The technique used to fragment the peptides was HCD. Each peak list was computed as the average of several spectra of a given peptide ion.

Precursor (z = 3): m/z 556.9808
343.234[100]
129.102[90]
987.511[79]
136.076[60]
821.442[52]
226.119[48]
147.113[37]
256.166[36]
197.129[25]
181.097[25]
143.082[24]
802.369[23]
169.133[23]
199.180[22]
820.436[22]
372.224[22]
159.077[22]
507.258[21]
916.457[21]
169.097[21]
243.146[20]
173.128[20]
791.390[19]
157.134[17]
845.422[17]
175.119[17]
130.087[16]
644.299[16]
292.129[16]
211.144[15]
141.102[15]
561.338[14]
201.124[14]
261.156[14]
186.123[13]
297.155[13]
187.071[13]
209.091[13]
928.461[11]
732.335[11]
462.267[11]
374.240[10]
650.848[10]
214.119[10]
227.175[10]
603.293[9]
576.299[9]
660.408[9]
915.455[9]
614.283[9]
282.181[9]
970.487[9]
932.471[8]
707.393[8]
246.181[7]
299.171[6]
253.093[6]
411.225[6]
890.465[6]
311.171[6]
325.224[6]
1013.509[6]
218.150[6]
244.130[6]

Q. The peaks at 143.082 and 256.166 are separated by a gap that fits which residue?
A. Here the gap is 113.084, a match for leucine or isoleucine (L/I) with its residue mass of 113.084.

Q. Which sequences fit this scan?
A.
* AALLANKPVSQSDLNK (firm)

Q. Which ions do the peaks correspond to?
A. 129.102 [y1-H2O]; 987.511 [y9]; 147.113 [y1]; 256.166 [b3]; 143.082 [b2]; 243.146 [y2-H2O]; 791.390 [y7]; 130.087 [y1-NH3]; 261.156 [y2]; 374.240 [y3]; 650.848 [y12(2+)]; 576.299 [y5]; 614.283 [internal PVSQSD]; 970.487 [y9-NH3]; 707.393 [y13(2+)]; 299.171 [internal LAN]; 890.465 [y8]; 325.224 [internal KPV]; 244.130 [y2-NH3]

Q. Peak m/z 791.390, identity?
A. m/z: 791.390 | Ion: y7 | Description: the last 7 residues (SQSDLNK), charge 1+

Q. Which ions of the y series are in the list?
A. y1, y2, y3, y5, y7, y8, y9, y12 and y13.